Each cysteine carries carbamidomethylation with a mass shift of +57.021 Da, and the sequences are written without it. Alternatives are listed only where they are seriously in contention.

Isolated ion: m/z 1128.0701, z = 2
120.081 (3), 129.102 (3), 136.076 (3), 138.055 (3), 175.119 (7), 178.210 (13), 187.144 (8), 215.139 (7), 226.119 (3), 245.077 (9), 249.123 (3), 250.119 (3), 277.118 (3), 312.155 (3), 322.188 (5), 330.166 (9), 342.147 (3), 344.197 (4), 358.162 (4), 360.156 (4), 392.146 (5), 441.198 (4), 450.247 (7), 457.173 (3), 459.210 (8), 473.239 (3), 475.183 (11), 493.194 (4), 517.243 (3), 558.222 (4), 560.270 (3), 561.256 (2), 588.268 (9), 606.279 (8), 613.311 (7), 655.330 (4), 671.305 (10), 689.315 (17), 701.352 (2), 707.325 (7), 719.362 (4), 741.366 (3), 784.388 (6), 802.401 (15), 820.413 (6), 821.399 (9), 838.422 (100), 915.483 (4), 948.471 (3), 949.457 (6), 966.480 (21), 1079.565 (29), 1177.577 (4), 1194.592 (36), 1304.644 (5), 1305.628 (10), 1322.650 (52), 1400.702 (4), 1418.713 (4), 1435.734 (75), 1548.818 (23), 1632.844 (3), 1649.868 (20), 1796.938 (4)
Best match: unassigned

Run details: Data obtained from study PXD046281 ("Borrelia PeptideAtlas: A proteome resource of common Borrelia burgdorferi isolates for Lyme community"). The biological source of the sample is Borreliella burgdorferi. Sample details: run type: fraction series; strain: B31-5A4; extract: total proteome, high pH reversed-phase fractionation; fraction: fraction 6.